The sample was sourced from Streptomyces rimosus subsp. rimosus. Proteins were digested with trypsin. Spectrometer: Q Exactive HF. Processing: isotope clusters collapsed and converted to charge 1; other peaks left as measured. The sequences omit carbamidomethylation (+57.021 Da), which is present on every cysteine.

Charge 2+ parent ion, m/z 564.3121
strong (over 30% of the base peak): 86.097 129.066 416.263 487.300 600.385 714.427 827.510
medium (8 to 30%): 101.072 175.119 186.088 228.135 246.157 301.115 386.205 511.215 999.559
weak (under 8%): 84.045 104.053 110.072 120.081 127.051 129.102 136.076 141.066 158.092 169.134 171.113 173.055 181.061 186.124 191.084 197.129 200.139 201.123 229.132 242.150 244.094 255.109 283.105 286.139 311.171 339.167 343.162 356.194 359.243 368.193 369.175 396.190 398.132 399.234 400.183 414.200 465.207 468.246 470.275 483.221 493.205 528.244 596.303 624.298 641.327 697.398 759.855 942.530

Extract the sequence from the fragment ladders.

Precursor at m/z 564.3121 and 2+, hence neutral mass 1126.610 Da.

y series, read from the C-terminus, starting from water plus a proton (19.018):
y1 175.119: +156.101 = R
y2 246.157: +71.038 = A
y3 359.243: +113.086 = L/I
y4 416.263: +57.020 = G
y5 487.300: +71.037 = A
y6 600.385: +113.085 = L/I
y7 714.427: +114.042 = N
y8 827.510: +113.083 = L/I
y10 999.559: +172.049 = tentatively D + G, order unknown
Intact peptide (MH+) less the final y ion: 128.06 = tentatively Q, or A + G, order unknown

Reading from the N-terminal end, the b series starts at a proton (1.007):
b(n) 129.066: +128.059 = tentatively Q, or A + G, order unknown
b(n) 186.088: +57.022 = G
b(n) 301.115: +115.027 = D
b(n) 414.200: +113.085 = L/I
b(n) 528.244: +114.044 = N
b(n) 641.327: +113.083 = L/I

Result: [128.059]GDLNLAGLAR, incomplete where a mass is shown. L = Leu or Ile.

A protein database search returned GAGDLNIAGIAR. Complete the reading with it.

128.059 = GA (calculated 128.059)
Its calculated mass is 1126.609 Da, and the precursor gives 1126.610.

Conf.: 0.99
Peaks accounted for:
175.119,y1
246.157,y2
359.243,y3
416.263,y4
487.300,y5
600.385,y6
714.427,y7
827.510,y8
999.559,y10
129.066,b2
186.088,b3
301.115,b4
414.200,b5
528.244,b6
641.327,b7
229.132,y2-NH3
399.234,y4-NH3
470.275,y5-NH3
697.398,y7-NH3
283.105,b4-H2O
396.190,b5-H2O
511.215,b6-NH3
624.298,b7-NH3
101.072,a2
158.092,a3
386.205,a5
171.113,int(GI)
173.055,int(GD)
200.139,int(LN-CO)
228.135,int(LN)
242.150,int(IAG)
244.094,int(AGD)
286.139,int(GDL)
343.162,int(DLN)
356.194,int(NIAG)
400.183,int(GDLN)
86.097,immonium L/I